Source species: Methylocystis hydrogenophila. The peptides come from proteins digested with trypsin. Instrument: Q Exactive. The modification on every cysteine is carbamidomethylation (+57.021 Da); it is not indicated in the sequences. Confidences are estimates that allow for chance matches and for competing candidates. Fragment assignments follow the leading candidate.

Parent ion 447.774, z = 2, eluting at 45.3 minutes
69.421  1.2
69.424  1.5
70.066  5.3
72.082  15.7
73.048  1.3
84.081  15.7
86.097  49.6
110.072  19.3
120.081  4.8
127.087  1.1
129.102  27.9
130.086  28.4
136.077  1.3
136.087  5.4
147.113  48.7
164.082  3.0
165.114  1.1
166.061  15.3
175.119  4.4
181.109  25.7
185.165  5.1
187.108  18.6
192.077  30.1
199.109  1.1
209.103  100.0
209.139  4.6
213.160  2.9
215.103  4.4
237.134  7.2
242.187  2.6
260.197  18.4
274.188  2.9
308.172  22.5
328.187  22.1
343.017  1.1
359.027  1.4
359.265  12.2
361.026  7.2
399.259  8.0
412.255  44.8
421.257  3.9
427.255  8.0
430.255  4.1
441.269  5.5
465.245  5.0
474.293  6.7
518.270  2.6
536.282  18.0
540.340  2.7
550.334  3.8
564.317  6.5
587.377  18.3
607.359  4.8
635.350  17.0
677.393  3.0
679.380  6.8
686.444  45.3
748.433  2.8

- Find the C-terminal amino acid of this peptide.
  Lysine, K.

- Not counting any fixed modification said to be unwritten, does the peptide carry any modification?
  Nope.

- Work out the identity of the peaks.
  72.082: imm V | 84.081: imm K-17 | 86.097: imm L/I | 110.072: imm H | 129.102: y1-18 | 130.086: y1-17 | 147.113: y1 | 181.109: a2 | 185.165: int. VL-28 | 187.108: int. DV-28 | 209.103: b2 | 209.139: int. HV-28 | 213.160: int. VL | 215.103: int. DV | 237.134: int. HV | 242.187: y2-18 | 260.197: y2 | 308.172: b3 | 328.187: int. VLD | 359.265: y3 | 412.255: y7^2 | 421.257: b4 | 427.255: int. VLDV | 441.269: int. LDVL | 465.245: int. HVLD | 474.293: y4 | 518.270: b5-18 | 536.282: b5 | 587.377: y5 | 607.359: a6 | 635.350: b6 | 686.444: y6 | 748.433: b7

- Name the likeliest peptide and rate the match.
  AHVLDVLK
Reliability: firm, 99%

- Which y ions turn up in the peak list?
  y1, y2, y3, y4, y5, y6 and y7.